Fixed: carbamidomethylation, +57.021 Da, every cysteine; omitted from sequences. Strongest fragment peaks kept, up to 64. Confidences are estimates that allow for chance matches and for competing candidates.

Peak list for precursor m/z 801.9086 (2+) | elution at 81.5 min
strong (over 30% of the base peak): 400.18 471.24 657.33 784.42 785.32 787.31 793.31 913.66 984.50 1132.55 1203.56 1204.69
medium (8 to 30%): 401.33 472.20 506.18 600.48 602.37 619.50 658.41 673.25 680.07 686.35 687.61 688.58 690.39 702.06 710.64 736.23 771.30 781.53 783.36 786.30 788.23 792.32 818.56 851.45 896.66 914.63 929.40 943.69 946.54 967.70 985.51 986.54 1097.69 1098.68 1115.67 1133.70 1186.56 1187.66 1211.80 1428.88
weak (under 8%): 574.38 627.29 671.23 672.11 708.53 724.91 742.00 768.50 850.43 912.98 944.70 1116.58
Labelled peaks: 400.18: y3; 1203.56: b11; 471.24: y4; 984.50: y9; 1132.55: b10; 657.33: y6; 785.32: y7; 1204.69: b11 isotope; 913.66: y8; 793.31: precursor-H2O++; 946.54: b8; 1133.70: b10 isotope; 619.50: b5; 1186.56: b11-NH3; 673.25: b6-NH3; 472.20: y4 isotope; 680.07: y12++; 600.48: y5; 401.33: y3 isotope; 602.37: b5-NH3; 786.30: y7 isotope; 929.40: b8-NH3; 690.39: b6; 1211.80: y11; 818.56: b7; 658.41: y6 isotope; 506.18: b4; 914.63: y8 isotope; 1097.69: y10; 1187.66: b11-NH3 isotope; 1115.67: b10-NH3; 1428.88: b13; 1116.58: b10-NH3 isotope; 768.50: y7-NH3
Likeliest peptide: MLFNLAQQGEAPQR
Estimated confidence: firm
Mods: none
Elemental formula: C69H111N21O21S
Precursor error: +2.6 ppm
Intensity explained: 71%
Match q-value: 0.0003
Species: Thermaerobacillus caldiproteolyticus
Neutral mass: 1601.803 Da
Order not shown by the fragments: M1-L2, P12-Q13

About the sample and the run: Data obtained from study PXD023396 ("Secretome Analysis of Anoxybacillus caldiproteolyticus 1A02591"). The sample was taken from Thermaerobacillus caldiproteolyticus. Experimental condition: strain: 1A02591; material: culture supernatant (secretome); medium: casein medium (0.3% casein, 0.2% yeast extract, artificial seawater, pH 7.5); time: 12 h growth at 55°C; extract: TCA/acetone precipitated proteins, trypsin digest; genome: JAEILW000000000. Proteins were cut into peptides with trypsin. Mass spectrometer: LTQ Orbitrap Elite. Fragmentation method: CID. The fragment scans are low resolution (about ±0.5 m/z).